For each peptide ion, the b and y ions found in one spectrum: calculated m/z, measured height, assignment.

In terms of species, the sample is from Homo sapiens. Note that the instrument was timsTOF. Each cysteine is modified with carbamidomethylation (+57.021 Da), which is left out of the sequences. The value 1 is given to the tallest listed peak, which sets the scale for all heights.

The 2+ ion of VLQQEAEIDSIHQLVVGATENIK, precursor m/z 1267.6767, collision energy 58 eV
1. 341.218 = 0.110 b(3)
2. 669.357 = 0.103 b(6)
3. 798.399 = 1.000 b(7)
4. 911.483 = 0.616 b(8)
5. 1113.542 = 0.101 b(10)
6. 1226.626 = 0.056 b(11)
7. 1308.727 = 0.172 y(12)
8. 1421.811 = 0.126 y(13)
9. 1623.870 = 0.145 y(15)

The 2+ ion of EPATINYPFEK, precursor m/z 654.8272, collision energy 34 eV
1. 227.103 = 0.145 b(2)
2. 276.155 = 0.128 y(2)
3. 399.187 = 0.159 b(4)
4. 423.224 = 0.145 y(3)
5. 512.271 = 0.145 b(5)
6. 520.277 = 1.000 y(4)
7. 626.314 = 0.145 b(6)
8. 683.340 = 0.126 y(5)
9. 789.378 = 0.081 b(7)
10. 797.383 = 0.663 y(6)
11. 886.430 = 0.185 b(8)
12. 910.467 = 0.097 y(7)
13. 1011.515 = 0.266 y(8)
14. 1082.552 = 0.167 y(9)
15. 1162.542 = 0.149 b(10)
16. 1179.604 = 0.130 y(10)

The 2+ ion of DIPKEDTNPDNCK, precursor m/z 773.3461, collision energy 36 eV
1. 421.186 = 1.000 y(3)
2. 633.266 = 0.507 y(5)
3. 848.357 = 0.515 y(7)
4. 913.426 = 0.618 b(8)
5. 1092.426 = 0.397 y(9)
6. 1239.549 = 0.750 b(11)

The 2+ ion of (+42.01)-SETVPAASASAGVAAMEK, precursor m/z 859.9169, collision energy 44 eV
1. 360.140 = 0.350 b(3)
2. 459.209 = 0.393 b(4)
3. 478.233 = 1.000 y(4)
4. 549.270 = 0.521 y(5)
5. 648.339 = 0.624 y(6)
6. 698.336 = 0.573 b(7)
7. 705.360 = 0.530 y(7)
8. 776.397 = 0.624 y(8)
9. 863.429 = 0.282 y(9)
10. 934.466 = 0.786 y(10)
11. 1021.498 = 0.299 y(11)
12. 1092.535 = 0.769 y(12)
13. 1260.625 = 0.590 y(14)

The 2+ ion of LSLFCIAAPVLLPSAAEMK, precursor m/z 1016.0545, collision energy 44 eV
1. 278.153 = 0.551 y(2)
2. 314.207 = 0.551 b(3)
3. 549.270 = 0.510 y(5)
4. 621.307 = 0.320 b(5)
5. 733.355 = 0.626 y(7)
6. 734.391 = 0.442 b(6)
7. 805.428 = 0.803 b(7)
8. 846.439 = 1.000 y(8)
9. 876.465 = 0.551 b(8)
10. 959.523 = 0.401 y(9)
11. 1058.591 = 0.265 y(10)
12. 1072.586 = 0.401 b(10)
13. 1155.644 = 0.640 y(11)
14. 1226.681 = 0.558 y(12)
15. 1297.718 = 0.605 y(13)
16. 1298.754 = 0.313 b(12)
17. 1570.833 = 0.259 y(15)

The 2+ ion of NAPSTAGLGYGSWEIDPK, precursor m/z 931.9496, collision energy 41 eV
1. 244.166 = 1.000 y(2)
2. 359.193 = 0.293 y(3)
3. 471.220 = 0.330 b(5)
4. 472.277 = 0.413 y(4)
5. 542.257 = 0.248 b(6)
6. 599.278 = 0.358 b(7)
7. 601.319 = 0.229 y(5)
8. 712.362 = 0.248 b(8)
9. 769.384 = 0.560 b(9)
10. 787.398 = 0.165 y(6)
11. 874.430 = 0.307 y(7)
12. 931.452 = 0.872 y(8)
13. 932.447 = 0.684 b(10)
14. 1094.515 = 0.335 y(9)
15. 1151.537 = 0.248 y(10)
16. 1264.621 = 0.275 y(11)
17. 1321.642 = 0.229 y(12)
18. 1493.727 = 0.124 y(14)
19. 1580.759 = 0.174 y(15)
20. 1619.734 = 0.211 b(16)

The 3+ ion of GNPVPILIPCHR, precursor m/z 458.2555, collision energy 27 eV
1. 312.178 = 0.105 y(2)
2. 368.193 = 0.181 b(4)
3. 398.218 = 0.278 y(6)²⁺
4. 472.209 = 0.214 y(3)
5. 503.287 = 0.357 y(8)²⁺
6. 552.821 = 0.421 y(9)²⁺
7. 569.261 = 1.000 y(4)
8. 578.330 = 0.175 b(6)
9. 658.369 = 0.190 y(11)²⁺
10. 682.345 = 0.278 y(5)
11. 691.414 = 0.158 b(7)
12. 795.429 = 0.365 y(6)
13. 908.513 = 0.251 y(7)
14. 1005.566 = 0.102 y(8)

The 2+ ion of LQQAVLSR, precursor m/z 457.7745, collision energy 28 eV
1. 242.150 = 0.126 b(2)
2. 262.151 = 0.156 y(2)
3. 370.208 = 0.119 b(3)
4. 375.235 = 0.107 y(3)
5. 441.246 = 0.095 b(4)
6. 474.303 = 0.270 y(4)
7. 545.341 = 0.552 y(5)
8. 673.399 = 1.000 y(6)
9. 801.458 = 0.130 y(7)